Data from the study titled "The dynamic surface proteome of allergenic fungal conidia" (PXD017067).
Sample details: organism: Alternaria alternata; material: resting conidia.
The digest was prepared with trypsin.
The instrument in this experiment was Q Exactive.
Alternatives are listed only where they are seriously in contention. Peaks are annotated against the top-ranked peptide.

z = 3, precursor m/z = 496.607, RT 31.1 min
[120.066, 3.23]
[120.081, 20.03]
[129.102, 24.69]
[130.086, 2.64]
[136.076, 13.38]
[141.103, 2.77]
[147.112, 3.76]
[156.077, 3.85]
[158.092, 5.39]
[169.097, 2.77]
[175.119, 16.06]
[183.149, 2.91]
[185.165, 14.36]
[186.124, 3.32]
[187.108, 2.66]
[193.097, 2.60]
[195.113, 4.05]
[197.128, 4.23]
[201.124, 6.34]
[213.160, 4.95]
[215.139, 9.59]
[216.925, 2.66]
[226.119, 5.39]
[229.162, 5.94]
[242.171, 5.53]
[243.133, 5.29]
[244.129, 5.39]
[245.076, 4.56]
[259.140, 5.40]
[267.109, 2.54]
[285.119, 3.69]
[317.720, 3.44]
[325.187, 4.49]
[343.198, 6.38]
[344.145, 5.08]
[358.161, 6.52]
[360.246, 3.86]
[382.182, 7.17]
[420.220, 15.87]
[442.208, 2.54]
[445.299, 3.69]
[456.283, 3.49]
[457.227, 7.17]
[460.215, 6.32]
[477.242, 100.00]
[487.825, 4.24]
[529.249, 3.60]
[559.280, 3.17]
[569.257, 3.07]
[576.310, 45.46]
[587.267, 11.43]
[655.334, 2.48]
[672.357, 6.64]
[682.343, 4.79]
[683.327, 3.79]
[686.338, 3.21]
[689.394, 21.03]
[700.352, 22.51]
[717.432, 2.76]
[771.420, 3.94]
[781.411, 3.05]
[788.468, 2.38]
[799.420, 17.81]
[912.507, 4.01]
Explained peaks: 175.119 = y1, 420.220 = y4, 477.242 = y5, 576.310 = y6, 689.394 = y7, 788.468 = y8, 244.129 = b2, 343.198 = b3, 587.267 = b5, 700.352 = b6, 799.420 = b7, 912.507 = b8, 158.092 = y1-NH3, 259.140 = y2-NH3, 460.215 = y5-NH3, 559.280 = y6-NH3, 226.119 = b2-H2O, 325.187 = b3-H2O, 569.257 = b5-H2O, 682.343 = b6-H2O, 683.327 = b6-NH3, 781.411 = b7-H2O, 672.357 = a6, 771.420 = a7, 185.165 = int. IV-CO, 213.160 = int. IV, 215.139 = int. EI-CO, 243.133 = int. EI, 245.076 = int. DE, 344.145 = int. VDE, 358.161 = int. DEI, 457.227 = int. VDEI
Top hit: DKVDEIVLVGGSTR - 0.99
Modified residues: none
Chemical formula: C63H110N18O23
Backbone bonds with an ion: 9 of 13
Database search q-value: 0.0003
From protein: non-chaperonin molecular chaperone ATPase (AA0117_g8627, A0A177DPM7)
Location: 333-346
Precursor neutral mass: 1486.799 Da
Residues the ladder does not order: D1-K2, D4-E5, G11-T13